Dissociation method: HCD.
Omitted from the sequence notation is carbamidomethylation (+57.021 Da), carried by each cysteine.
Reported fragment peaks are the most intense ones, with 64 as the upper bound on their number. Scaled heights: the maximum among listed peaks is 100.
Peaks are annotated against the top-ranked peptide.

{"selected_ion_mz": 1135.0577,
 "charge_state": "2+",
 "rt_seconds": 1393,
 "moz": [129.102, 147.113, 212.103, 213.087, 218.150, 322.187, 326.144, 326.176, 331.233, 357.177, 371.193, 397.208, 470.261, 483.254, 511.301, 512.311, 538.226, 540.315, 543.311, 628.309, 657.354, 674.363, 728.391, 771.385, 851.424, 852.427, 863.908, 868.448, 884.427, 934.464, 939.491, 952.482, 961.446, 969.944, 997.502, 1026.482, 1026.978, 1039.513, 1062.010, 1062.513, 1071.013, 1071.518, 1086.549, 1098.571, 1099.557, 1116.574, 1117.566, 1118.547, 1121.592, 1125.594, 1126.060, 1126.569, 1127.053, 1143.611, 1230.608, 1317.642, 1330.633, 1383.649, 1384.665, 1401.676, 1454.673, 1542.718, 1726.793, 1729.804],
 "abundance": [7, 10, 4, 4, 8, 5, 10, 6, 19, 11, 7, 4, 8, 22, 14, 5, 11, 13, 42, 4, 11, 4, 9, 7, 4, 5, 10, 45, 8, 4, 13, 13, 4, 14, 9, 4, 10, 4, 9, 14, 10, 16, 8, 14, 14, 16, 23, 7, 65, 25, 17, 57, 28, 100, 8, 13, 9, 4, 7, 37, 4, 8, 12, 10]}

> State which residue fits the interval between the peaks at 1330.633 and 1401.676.
The peaks are 71.043 apart, matching alanine (A) with residue mass 71.037.

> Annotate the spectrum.
y1-H2O: 129.102
y1: 147.113
internal-PN: 212.103
internal-PD: 213.087
y2: 218.150
b3-H2O: 322.187
internal-TSH: 326.144
y3: 331.233
internal-PDLA: 397.208
internal-PNNPD: 538.226
b5: 540.315
y5: 543.311
y6: 657.354
b7: 728.391
y8-NH3: 851.424
y8-NH3 13C: 852.427
b17^2+: 863.908
y8: 868.448
b9-H2O: 934.464
y9: 939.491
b9: 952.482
b19^2+: 969.944
b20^2+: 1026.482
b10: 1039.513
b21^2+: 1062.010
b21^2+ 13C: 1062.513
y21^2+: 1071.013
y21^2+ 13C: 1071.518
y10: 1086.549
prec-H2O^2+: 1126.060
y12: 1230.608
y13: 1317.642
b13: 1330.633
b14-H2O: 1383.649
b14: 1401.676
b17: 1726.793
y17: 1729.804

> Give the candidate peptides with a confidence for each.
KPNTVSTSHSGSFAPNNPDLAK [99%]

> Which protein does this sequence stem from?
Rap1 GTPase-activating protein 1 (RAP1GAP, P47736), residues 451 to 472.